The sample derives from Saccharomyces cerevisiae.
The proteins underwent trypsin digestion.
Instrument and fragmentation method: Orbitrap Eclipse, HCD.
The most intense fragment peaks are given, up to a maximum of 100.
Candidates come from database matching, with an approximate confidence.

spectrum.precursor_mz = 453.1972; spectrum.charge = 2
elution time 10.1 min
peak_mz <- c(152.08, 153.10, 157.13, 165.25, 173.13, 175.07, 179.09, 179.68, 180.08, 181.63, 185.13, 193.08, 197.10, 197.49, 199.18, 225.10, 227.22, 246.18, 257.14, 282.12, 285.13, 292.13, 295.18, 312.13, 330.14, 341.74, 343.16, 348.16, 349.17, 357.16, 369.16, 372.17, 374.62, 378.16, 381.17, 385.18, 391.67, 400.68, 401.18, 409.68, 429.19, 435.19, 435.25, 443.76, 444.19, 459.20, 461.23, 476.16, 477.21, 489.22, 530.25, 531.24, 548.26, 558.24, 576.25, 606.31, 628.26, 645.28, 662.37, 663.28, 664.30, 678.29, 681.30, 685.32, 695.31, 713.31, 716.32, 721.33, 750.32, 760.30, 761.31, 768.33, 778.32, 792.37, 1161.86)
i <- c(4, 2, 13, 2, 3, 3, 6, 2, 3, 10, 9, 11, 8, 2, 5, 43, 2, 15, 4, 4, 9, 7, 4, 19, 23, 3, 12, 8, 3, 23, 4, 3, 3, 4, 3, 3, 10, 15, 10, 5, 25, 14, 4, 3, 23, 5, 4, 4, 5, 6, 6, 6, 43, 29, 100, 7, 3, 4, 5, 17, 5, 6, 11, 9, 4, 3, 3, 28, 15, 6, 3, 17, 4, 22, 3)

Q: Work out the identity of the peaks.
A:
m/z 193.08: y2
m/z 330.14: y3
m/z 477.21: y4
m/z 681.30: y6
m/z 768.33: y7
m/z 225.10: b2
m/z 282.12: b3
m/z 429.19: b4
m/z 576.25: b5
m/z 713.31: b6
m/z 357.16: b6²⁺
m/z 400.68: b7²⁺
m/z 175.07: y2-H2O
m/z 312.13: y3-H2O
m/z 459.20: y4-H2O
m/z 663.28: y6-H2O
m/z 750.32: y7-H2O
m/z 558.24: b5-H2O
m/z 695.31: b6-H2O
m/z 348.16: b6-H2O²⁺
m/z 391.67: b7-H2O²⁺
m/z 197.10: a2
m/z 548.26: a5
m/z 685.32: a6
m/z 444.19: p-H2O²⁺
m/z 257.14: internal FH-CO
m/z 285.13: internal FH
m/z 292.13: internal SGF
m/z 372.17: internal FHS
m/z 489.22: internal GFFH

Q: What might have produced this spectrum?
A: {"HSGFFHSS": "almost certain"}

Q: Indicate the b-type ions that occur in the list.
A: b2, b3, b4, b5, b6 and b7.

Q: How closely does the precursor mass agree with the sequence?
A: From the calculated m/z, 453.1987, an error of -3.2 ppm follows.

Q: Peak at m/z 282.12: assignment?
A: The peak at m/z 282.12 belongs to b3, i.e. the first 3 residues (HSG), charge 1+.

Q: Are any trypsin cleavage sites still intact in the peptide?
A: Zero missed sites.